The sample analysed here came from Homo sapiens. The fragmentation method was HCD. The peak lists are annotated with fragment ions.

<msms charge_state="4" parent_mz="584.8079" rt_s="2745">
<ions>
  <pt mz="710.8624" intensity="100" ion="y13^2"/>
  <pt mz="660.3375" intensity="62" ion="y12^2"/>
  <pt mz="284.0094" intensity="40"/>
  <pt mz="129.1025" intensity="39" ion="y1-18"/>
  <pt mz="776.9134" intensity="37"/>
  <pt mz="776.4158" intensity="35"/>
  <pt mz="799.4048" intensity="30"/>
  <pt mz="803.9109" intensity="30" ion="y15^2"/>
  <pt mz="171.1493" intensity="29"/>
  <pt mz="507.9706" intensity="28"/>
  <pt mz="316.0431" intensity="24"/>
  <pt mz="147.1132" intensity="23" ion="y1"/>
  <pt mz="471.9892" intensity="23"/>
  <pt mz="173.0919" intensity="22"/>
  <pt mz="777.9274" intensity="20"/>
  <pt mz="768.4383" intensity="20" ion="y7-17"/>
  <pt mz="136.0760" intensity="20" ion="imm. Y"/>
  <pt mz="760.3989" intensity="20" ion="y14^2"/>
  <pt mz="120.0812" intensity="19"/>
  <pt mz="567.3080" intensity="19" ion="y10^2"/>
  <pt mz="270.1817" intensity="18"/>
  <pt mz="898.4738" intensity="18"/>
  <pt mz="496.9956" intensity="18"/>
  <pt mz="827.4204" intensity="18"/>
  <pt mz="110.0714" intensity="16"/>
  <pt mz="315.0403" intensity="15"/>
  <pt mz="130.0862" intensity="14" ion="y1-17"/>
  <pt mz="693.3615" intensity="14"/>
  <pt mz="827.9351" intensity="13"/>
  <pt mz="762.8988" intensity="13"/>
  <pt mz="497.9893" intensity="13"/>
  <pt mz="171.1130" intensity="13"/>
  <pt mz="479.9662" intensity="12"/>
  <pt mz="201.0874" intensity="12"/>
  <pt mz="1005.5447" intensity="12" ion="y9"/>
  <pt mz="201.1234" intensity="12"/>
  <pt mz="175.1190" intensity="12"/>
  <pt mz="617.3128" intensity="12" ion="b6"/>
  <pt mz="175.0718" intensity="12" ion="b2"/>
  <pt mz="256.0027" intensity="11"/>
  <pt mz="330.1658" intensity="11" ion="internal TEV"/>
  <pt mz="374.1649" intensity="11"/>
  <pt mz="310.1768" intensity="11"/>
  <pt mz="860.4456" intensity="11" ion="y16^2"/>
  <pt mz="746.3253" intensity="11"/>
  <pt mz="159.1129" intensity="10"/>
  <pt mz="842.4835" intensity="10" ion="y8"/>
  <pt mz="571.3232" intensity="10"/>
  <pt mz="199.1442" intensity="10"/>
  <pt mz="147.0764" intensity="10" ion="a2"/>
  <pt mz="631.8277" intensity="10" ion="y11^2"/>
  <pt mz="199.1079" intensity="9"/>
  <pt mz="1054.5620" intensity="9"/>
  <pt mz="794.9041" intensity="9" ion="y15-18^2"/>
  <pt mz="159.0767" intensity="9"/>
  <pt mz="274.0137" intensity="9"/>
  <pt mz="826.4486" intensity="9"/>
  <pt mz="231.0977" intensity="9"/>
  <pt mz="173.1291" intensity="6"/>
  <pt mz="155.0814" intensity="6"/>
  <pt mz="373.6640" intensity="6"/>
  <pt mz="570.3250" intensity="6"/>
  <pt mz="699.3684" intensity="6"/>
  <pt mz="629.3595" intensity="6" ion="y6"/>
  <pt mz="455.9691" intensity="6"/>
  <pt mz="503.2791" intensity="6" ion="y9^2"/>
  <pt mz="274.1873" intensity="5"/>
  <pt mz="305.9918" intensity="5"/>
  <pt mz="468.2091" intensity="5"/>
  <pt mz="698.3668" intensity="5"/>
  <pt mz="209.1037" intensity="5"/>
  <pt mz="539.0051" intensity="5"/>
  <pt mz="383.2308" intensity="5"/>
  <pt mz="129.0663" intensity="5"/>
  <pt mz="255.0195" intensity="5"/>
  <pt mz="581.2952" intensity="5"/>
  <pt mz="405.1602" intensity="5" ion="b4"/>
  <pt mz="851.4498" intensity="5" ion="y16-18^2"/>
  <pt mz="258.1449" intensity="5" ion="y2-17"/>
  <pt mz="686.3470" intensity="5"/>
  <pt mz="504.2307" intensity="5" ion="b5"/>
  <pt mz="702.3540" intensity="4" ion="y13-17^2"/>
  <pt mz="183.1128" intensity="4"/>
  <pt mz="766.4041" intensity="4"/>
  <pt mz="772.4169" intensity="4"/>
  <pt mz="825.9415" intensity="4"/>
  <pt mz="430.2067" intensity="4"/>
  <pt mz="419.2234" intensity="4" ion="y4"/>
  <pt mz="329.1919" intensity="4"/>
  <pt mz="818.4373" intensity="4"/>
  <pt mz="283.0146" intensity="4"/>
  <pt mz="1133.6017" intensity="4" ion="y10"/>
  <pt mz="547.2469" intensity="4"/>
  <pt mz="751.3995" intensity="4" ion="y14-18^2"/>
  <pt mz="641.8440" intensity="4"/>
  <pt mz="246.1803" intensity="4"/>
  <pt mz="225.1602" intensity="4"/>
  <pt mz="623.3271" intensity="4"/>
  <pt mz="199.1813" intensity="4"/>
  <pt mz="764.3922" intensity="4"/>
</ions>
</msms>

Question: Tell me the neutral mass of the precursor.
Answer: Mass (neutral) 2335.202 Da, computed as (m/z − 1.00728) × 4.

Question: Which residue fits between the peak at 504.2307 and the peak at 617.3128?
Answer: A difference of 113.0821 is observed; it matches leucine or isoleucine (L/I), residue mass 113.0841.

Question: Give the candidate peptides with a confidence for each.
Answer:
1. SSTEVLLSVTGEQYGRPISGQK [0.99]